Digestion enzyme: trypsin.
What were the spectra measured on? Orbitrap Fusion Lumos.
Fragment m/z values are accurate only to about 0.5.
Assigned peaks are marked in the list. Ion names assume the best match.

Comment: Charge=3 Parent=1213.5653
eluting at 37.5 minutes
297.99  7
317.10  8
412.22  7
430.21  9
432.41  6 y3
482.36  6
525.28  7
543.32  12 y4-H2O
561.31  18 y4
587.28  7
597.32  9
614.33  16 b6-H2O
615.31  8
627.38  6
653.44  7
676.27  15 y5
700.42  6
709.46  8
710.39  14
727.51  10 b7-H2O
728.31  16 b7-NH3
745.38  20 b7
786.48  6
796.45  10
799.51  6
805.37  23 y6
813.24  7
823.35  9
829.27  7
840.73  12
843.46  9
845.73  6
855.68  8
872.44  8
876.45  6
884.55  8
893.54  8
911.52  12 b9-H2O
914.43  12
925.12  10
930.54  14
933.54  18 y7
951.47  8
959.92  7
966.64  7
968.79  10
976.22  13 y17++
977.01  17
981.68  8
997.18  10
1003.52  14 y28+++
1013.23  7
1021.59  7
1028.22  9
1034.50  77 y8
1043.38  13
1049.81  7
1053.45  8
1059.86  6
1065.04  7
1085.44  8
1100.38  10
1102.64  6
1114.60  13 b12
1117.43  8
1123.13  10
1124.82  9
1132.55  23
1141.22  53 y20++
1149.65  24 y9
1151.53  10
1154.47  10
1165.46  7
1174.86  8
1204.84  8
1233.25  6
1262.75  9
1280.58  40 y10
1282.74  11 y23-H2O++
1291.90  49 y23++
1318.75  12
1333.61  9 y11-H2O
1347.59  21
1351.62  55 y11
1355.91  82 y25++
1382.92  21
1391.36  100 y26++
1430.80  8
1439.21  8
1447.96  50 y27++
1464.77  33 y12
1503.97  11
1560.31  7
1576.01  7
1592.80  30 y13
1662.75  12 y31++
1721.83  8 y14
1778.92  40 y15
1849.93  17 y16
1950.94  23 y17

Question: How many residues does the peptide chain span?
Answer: 34 residues in total.

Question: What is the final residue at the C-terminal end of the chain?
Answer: Arginine, i.e. R.

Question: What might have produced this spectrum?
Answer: TTLSDNLLAGAGMISQDTAGEQLAMDTKEDEQER
Estimated probability: 99%

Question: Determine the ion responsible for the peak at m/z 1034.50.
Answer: For m/z 1034.50, the assignment is y8: the last 8 residues (TKEDEQER), charge 1+.

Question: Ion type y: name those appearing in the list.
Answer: y3, y4, y5, y6, y7, y8, y9, y10, y11, y12, y13, y14, y15, y16, y17, y20, y23, y25, y26, y27, y28 and y31.

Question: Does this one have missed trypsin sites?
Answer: The missed-cleavage count is 1, with no cut after K28.